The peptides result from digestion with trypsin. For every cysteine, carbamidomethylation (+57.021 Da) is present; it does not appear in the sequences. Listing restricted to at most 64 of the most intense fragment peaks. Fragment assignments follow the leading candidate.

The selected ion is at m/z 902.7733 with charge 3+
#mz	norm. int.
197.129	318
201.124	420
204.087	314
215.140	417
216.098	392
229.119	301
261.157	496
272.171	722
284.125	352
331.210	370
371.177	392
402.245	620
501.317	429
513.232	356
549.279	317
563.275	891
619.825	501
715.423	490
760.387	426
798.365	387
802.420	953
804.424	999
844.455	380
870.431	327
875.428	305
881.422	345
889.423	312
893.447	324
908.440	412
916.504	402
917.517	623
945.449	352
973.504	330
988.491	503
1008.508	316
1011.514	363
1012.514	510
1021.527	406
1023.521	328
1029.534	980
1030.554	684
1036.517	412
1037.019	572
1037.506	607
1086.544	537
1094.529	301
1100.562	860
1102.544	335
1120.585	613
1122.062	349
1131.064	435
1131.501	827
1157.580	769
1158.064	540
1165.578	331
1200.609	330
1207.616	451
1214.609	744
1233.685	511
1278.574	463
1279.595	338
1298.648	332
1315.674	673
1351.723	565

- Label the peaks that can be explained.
  284.125 [b3], 331.210 [y3], 402.245 [y4], 501.317 [y5], 513.232 [b6], 715.423 [y7], 798.365 [b9], 844.455 [y8], 945.449 [b10], 1011.514 [y19++], 1012.514 [y10-NH3], 1029.534 [y10], 1100.562 [y11], 1131.501 [b12], 1214.609 [y12], 1278.574 [b13], 1298.648 [y13-NH3], 1315.674 [y13]

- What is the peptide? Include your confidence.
  DPATGAN[Deamidated]GLFGEFLTNAQGEDVVAGVR
Assignment confidence: 90%

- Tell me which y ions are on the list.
  y3, y4, y5, y7, y8, y10, y11, y12, y13 and y19.

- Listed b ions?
  b3, b6, b9, b10, b12 and b13.